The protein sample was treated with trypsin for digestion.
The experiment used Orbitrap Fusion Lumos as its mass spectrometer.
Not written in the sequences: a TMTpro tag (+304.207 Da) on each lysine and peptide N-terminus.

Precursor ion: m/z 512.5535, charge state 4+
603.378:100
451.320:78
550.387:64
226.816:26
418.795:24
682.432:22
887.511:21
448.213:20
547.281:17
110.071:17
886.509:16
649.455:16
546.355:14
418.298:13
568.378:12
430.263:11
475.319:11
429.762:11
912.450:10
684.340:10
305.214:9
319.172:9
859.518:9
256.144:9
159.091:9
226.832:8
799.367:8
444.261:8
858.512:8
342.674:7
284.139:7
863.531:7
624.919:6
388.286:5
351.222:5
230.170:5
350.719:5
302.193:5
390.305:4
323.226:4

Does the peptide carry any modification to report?
None to report.

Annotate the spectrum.
imm H (110.071), imm W (159.091), tag ion (305.214), y(3) (319.172), y(6)++ (342.674), b(2)++ (418.795), y(4) (448.213), y(5) (547.281), b(4)++ (568.378), b(5)++ (624.919), b(6)++ (682.432), y(6) (684.340), y(7) (799.367), y(8) (912.450)

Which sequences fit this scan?
VKWILDHVEGSR 99%
Probably mixed in: IGAGPWVVK (3+, m/z 512.33): y(1) (451.320), b(2) (475.319), b(3) (546.355), y(2) (550.387), b(4) (603.378), y(3) (649.455), b(6) (886.509)